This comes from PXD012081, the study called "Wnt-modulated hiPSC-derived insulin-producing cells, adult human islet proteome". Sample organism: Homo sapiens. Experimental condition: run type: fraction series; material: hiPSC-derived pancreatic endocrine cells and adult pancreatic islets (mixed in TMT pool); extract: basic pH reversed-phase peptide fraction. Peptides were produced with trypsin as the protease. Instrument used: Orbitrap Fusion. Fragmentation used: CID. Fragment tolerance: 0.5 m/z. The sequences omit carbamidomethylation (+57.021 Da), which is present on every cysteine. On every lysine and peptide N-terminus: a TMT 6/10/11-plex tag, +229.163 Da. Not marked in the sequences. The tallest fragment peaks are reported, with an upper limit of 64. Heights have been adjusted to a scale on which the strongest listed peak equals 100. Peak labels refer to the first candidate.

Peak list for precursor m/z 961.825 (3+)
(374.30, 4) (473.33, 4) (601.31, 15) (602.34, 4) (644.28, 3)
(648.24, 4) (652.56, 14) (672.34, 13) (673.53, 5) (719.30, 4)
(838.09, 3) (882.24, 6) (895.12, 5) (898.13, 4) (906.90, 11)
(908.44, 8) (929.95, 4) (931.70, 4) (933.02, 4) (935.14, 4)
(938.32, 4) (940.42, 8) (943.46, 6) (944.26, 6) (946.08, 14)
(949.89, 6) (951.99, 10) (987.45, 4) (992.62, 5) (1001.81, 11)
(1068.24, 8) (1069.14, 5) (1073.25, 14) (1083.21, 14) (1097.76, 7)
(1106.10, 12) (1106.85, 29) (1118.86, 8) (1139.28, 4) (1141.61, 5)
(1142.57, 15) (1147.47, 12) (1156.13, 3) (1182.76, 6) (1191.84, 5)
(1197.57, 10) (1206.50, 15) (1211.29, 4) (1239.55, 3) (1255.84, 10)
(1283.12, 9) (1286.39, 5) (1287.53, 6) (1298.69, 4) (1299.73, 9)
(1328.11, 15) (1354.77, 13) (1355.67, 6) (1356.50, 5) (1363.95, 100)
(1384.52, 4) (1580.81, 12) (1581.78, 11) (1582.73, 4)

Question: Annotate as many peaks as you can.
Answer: {"374.30": "b2+", "473.33": "b3+", "601.31": "b4+", "602.34": "b4+ 13C", "648.24": "y8+", "652.56": "b11++", "672.34": "b5+", "673.53": "b5+ 13C", "719.30": "y9+", "882.24": "y10+", "908.44": "b17++", "933.02": "y21++", "951.99": "b18++", "992.62": "b19-H2O++", "1001.81": "b19++", "1083.21": "b20++", "1106.85": "y24++", "1118.86": "b21++", "1147.47": "b10+", "1182.76": "b23++", "1197.57": "y26-NH3++ or y26-H2O++", "1206.50": "y26++", "1211.29": "b24++", "1239.55": "b25++", "1255.84": "y27++", "1283.12": "b26++", "1384.52": "y16+", "1580.81": "y18+", "1581.78": "y18+ 13C"}

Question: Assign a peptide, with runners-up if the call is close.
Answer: GSVQAPSYGARPVSSAASVYAGAGGSGSR, very strong

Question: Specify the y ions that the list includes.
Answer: y8, y9, y10, y16, y18, y21, y24, y26 and y27.

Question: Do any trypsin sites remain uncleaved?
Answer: Zero.